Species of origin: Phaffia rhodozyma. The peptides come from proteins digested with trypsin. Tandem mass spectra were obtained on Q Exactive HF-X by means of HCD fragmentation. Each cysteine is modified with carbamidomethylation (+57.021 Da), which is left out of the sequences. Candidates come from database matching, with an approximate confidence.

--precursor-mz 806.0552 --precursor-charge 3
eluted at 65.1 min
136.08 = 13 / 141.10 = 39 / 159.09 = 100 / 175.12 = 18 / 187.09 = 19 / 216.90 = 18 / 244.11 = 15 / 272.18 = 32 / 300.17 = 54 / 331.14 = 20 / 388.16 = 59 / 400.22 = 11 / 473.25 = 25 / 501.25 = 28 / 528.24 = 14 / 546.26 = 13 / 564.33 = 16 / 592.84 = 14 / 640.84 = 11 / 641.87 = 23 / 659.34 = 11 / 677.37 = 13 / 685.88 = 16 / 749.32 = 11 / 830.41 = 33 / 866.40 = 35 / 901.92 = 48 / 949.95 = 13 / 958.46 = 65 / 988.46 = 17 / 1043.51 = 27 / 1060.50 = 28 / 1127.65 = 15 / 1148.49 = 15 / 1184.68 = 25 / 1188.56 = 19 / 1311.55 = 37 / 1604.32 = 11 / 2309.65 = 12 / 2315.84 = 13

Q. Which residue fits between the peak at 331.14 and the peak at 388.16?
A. The gap comes to 57.02. The residue that fits is glycine (G), residue mass 57.02.

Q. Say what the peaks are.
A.
  159.09 Imm-W
  175.12 y1
  244.11 int(GW)
  331.14 b3
  388.16 b4
  473.25 a5
  501.25 b5
  546.26 y4
  659.34 y5
  830.41 y7
  866.40 y15++
  901.92 y16++
  949.95 y17-NH3++
  958.46 y17++
  1043.51 y19++
  1060.50 y9
  1188.56 y10

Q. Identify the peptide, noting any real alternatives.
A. SGWGIIAGDQDKQTEGNLQNER
Est. probability: 99%
Not ruled out: none in contention

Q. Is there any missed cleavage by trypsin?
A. The number of missed sites is 1: after K12.